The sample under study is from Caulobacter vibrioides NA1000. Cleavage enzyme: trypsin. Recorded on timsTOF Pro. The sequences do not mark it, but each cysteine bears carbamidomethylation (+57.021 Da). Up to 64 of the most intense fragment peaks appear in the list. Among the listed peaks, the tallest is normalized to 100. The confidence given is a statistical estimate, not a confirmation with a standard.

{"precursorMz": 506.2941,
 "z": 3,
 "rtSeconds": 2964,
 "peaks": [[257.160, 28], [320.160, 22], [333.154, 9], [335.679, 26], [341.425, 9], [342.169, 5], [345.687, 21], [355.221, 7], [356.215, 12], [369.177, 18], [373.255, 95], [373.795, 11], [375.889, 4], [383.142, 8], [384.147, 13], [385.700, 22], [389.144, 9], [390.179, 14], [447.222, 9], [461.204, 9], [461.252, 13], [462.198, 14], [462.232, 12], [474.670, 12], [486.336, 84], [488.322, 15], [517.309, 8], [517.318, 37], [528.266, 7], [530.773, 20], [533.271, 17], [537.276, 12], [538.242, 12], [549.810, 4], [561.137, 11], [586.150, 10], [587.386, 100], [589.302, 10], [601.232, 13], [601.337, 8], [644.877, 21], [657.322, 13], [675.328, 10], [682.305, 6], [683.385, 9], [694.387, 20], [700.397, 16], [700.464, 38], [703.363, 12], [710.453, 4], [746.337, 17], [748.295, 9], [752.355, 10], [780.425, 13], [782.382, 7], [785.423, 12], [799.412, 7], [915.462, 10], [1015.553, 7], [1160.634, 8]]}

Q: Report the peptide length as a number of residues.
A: It contains 13 residues.

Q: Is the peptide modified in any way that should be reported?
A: No, there is none to report.

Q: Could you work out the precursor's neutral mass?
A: 1515.860 Da, where the mass equals 3 times (m/z − 1.00728).

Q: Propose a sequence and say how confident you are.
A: VEKPFSEITIVVR
Assignment confidence: almost certain

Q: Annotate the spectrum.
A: 373.255 = y3, 486.336 = y4, 587.386 = y5, 700.464 = y6, 644.877 = y11++, 601.337 = b5, 257.160 = y2-NH3, 700.397 = y12-H2O++, 335.679 = b6-H2O++, 799.412 = b7-H2O, 461.204 = internal PFSE, 675.328 = internal PFSEIT

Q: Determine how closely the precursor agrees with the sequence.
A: Taking 506.2960 as the calculated m/z, the error equals -3.7 ppm.

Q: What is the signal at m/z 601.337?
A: The ion at m/z 601.337 is b5, corresponding to the first 5 residues (VEKPF), charge 1+.

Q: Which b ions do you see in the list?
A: b5.